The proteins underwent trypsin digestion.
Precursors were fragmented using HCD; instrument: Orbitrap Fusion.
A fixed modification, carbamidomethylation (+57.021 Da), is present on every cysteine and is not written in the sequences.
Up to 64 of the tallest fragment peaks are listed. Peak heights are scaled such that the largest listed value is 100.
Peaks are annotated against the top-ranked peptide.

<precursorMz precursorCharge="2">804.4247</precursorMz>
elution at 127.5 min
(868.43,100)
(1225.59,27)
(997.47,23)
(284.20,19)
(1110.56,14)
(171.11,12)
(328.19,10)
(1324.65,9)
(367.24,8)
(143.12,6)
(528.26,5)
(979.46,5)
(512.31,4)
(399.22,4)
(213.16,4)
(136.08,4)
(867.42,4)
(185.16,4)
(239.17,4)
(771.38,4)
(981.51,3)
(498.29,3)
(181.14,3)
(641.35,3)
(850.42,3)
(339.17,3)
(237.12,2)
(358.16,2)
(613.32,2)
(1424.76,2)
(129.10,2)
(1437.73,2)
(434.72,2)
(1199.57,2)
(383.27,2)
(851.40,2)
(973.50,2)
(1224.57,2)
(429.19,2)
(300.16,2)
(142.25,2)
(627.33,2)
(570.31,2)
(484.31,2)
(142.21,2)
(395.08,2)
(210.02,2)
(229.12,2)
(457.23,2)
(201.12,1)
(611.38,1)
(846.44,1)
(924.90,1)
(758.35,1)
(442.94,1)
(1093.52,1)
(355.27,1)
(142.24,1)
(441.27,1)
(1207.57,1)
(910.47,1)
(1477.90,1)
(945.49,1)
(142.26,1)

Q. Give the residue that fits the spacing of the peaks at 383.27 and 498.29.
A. The step is 115.02; aspartate (D) has residue mass 115.03 and matches it.

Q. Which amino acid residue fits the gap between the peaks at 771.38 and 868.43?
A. They sit 97.05 apart, and that matches proline (P) (residue mass 97.05).

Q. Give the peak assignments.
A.
a2	143.12
b2	171.11
y1	181.14
internal VL-CO	185.16
internal DL-CO	201.12
internal VL	213.16
internal DL	229.12
b3	284.20
internal LVD	328.19
a4	355.27
internal DLE	358.16
y3	367.24
b4	383.27
y8++	434.72
internal LVDL	441.27
internal VDLE	457.23
b5	498.29
b6	611.38
y7	771.38
y8-H2O	850.42
y8-NH3	851.40
y8	868.43
y9-H2O	979.46
y9	997.47
y10-NH3	1093.52
y10	1110.56
y11-H2O	1207.57
y11	1225.59
y12	1324.65
y13	1437.73

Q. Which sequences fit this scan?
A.
  AVLVDLEPGTMDSVR[+6.0201] 99%